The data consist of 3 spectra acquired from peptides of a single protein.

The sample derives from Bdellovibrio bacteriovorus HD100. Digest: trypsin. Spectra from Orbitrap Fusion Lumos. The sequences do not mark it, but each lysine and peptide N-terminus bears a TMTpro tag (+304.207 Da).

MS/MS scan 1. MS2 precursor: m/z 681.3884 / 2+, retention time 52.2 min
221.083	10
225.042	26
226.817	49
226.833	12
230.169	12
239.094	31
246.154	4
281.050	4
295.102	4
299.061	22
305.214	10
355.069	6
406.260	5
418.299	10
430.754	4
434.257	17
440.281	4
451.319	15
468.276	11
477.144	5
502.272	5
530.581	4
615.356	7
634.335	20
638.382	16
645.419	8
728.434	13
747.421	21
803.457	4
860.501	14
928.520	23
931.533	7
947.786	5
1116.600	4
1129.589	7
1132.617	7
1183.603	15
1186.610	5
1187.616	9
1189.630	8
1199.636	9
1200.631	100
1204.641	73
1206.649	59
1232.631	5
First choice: EAEIIAQAGR
Estimated confidence: 0.99
Other contenders: nothing close
Assignments: y9 928.520; b4 747.421; b3 634.335; b1 434.257; b5 860.501; y7 728.434; whole tag 305.214; y6 615.356; b6 931.533; y5 502.272; a1 406.260

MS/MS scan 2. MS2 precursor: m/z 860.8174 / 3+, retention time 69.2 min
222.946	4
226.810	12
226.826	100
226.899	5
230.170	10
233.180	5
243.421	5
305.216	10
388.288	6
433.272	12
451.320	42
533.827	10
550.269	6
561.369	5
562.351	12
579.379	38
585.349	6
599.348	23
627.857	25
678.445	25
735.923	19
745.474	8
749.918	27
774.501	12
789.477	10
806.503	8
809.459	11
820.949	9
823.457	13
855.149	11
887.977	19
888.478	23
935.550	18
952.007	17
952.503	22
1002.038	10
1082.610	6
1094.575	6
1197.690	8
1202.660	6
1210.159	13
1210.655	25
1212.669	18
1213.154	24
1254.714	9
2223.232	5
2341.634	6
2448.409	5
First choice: QKNSMGPFFEQVQK
Estimated confidence: 0.99
Other contenders: nothing close
Assignments: y1 451.320; y2 579.379; b8^2+ 749.918; y3 678.445; b6^2+ 627.857; b10^2+ isotope 888.478; b5^2+ 599.348; b11^2+ isotope 952.503; b10^2+ 887.977; y5 935.550; y7-NH3 1212.669; b11^2+ 952.007; b9^2+ 823.457; y2-NH3 562.351; b1 433.272; p-NH3^3+ 855.149; b4^2+ 533.827; whole tag 305.216; y4-NH3 789.477; b6 1254.714; y4 806.503; b5 1197.690; y6 1082.610; y2-H2O 561.369

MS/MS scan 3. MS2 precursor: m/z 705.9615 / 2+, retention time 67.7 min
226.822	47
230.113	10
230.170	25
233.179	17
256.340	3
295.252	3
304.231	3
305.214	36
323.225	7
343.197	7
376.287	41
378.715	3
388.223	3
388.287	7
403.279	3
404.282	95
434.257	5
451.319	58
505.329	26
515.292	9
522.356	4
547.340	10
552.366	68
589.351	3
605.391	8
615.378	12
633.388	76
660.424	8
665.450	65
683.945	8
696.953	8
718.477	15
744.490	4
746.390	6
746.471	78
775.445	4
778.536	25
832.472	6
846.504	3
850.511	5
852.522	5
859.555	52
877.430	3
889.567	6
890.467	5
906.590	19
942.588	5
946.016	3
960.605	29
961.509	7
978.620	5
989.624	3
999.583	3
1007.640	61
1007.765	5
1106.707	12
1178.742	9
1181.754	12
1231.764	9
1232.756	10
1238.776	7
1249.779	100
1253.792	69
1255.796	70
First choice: VTQILTK
Estimated confidence: 0.99
Other contenders: nothing close
Assignments: b1 404.282; b4 746.471; b3 633.388; y2 552.366; y3 665.450; y6 1007.640; y1 451.319; b5 859.555; a1 376.287; whole tag 305.214; b6 960.605; b2 505.329; y4 778.536; y5 906.590; a4 718.477; b3-H2O 615.378; int TQ 230.113; p-H2O^2+ 696.953; a3 605.391; int TQI 343.197; y5-NH3 889.567; b6-H2O 942.588; y6-H2O 989.624

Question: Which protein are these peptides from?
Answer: Protein translocase subunit SecA (secA, Q6MR29).

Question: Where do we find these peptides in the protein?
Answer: VTQILTK (2-8), EAEIIAQAGR (469-478), QKNSMGPFFEQVQK (732-745).

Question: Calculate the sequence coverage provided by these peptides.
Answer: Of the 889 residues in the protein, the peptides cover 31, or 3%.